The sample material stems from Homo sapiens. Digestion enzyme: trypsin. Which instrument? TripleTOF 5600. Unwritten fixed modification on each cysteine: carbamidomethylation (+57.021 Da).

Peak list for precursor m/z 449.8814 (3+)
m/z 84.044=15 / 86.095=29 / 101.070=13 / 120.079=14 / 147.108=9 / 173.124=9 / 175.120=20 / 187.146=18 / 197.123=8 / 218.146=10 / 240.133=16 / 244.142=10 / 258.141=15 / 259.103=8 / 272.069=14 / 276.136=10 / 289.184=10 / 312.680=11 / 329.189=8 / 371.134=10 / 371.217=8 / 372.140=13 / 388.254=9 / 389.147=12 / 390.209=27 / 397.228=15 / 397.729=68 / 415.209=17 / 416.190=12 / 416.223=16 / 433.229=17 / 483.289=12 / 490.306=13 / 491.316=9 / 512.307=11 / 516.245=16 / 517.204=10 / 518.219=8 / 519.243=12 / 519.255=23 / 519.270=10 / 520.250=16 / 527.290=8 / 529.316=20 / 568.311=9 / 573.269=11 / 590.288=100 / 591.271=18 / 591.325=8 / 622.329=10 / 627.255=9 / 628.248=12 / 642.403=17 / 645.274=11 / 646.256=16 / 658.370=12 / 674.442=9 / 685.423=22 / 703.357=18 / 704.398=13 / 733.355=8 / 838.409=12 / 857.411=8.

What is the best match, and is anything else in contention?
ECVQQLAENTR [confident]

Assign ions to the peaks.
- 84.044: imm. E-H2O
- 86.095: imm. L/I
- 101.070: imm. Q
- 175.120: y1
- 272.069: b2-H2O
- 371.134: b3-H2O
- 389.147: b3
- 390.209: y3
- 416.223: y7 2+
- 517.204: b4
- 519.255: y4
- 573.269: y5-NH3
- 590.288: y5
- 627.255: b5-H2O
- 628.248: b5-NH3
- 645.274: b5

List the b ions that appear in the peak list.
b3, b4 and b5.

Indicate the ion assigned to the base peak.
At m/z 590.288 the ion is y5, which denotes the last 5 residues (AENTR), charge 1+.

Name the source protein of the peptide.
Serine palmitoyltransferase 2 (SPTLC2, O15270), residues 437 to 447.

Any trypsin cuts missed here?
None were missed.